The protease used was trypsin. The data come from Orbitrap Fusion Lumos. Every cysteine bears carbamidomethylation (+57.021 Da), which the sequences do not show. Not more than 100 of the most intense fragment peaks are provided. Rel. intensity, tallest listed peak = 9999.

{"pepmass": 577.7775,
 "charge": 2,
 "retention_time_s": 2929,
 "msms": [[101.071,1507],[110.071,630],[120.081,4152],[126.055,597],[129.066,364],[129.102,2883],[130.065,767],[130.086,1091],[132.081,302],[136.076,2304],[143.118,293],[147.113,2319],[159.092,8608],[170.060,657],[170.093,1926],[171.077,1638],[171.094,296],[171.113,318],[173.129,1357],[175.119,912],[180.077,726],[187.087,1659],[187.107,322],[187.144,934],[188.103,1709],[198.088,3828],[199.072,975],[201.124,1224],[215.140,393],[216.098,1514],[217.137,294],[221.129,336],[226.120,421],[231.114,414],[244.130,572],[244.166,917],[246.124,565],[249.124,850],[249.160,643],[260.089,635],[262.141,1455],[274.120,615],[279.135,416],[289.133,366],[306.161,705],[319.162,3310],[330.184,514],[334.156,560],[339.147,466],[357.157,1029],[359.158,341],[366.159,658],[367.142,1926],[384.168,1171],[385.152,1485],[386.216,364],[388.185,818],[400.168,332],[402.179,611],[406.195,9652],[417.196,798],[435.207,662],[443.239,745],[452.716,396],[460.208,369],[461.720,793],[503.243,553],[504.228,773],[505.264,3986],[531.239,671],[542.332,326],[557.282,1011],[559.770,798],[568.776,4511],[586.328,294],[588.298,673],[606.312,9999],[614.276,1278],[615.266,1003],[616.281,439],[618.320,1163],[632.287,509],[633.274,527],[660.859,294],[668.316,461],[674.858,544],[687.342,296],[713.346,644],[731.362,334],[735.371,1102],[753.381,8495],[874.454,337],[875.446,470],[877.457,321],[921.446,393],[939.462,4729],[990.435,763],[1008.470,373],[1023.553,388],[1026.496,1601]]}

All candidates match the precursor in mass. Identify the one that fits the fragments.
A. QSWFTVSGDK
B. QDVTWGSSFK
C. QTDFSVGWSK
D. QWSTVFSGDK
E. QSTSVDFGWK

Answer: A
Counting the matched b and y ions gives 11 for A, 2 for B, 2 for C, 7 for D and 5 for E.

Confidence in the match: 0.99
Annotation:
606.312 → y6
406.195 → y4
159.092 → immonium W
753.381 → y7
939.462 → y8
568.776 → precursor-H2O^2+
120.081 → immonium F
505.264 → y5
198.088 → b2-H2O
319.162 → y3
129.102 → y1-H2O
147.113 → y1
188.103 → a2
1026.496 → y9
216.098 → b2
101.071 → a1
385.152 → b3-NH3
262.141 → y2
173.129 → int. TV-CO
201.124 → int. TV
384.168 → b3-H2O
735.371 → y7-H2O
130.086 → y1-NH3
199.072 → b2-NH3
249.124 → int. FT
388.185 → y4-H2O
417.196 → int. WFT-H2O
461.720 → y8-NH3^2+
990.435 → b9-H2O
306.161 → int. WF-CO
588.298 → y6-H2O
531.239 → b4-H2O
435.207 → int. WFT
260.089 → int. SGD
274.120 → int. SW
402.179 → b3
244.130 → y2-H2O
246.124 → int. SW-CO
334.156 → int. WF
633.274 → b5-NH3
632.287 → b5-H2O
231.114 → int. FT-H2O
921.446 → y8-H2O
359.158 → int. VSGD
221.129 → int. FT-CO
187.107 → int. VS
Further peaks fit a co-eluting peptide: KLISVDTEHPDIYLQNGPNR (4+, m/z 578.05): y1 175.119, y3 386.216, y4 443.239, y5 557.282, b9 1023.553